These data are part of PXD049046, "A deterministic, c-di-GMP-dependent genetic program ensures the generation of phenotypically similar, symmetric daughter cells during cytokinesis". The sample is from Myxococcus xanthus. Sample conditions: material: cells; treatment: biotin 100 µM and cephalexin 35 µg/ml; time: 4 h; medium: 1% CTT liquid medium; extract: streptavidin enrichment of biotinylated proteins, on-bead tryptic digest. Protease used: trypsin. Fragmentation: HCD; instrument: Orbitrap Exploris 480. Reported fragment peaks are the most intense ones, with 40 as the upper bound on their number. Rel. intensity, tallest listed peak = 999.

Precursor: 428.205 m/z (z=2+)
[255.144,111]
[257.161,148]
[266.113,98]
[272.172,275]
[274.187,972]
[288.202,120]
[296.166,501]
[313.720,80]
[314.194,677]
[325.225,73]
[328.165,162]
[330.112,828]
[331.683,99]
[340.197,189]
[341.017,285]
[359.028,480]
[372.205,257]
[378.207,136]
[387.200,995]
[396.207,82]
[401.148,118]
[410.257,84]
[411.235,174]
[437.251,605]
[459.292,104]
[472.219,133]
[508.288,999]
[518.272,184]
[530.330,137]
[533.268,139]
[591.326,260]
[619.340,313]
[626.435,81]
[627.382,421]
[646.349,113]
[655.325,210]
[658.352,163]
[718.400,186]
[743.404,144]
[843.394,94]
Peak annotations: y2-NH3 257.161, y2 274.187, y5-CH4SO++ 296.166, y5++ 328.165, b3-H2O 330.112, p-CH4SO++ 396.207, b4-H2O 401.148, y3 437.251, y4 508.288, y5-CH4SO 591.326, y5 655.325
Match: EAM[Oxidation]AYVR
Probability correct: 0.99
Next best: none in contention
Modified residues: oxidation on M3
Elemental formula: C36H58N10O12S
Calculated mass: 854.3956 Da
Intensity explained: 43%
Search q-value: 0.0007
Order not shown by the fragments: E1-A2, V6-R7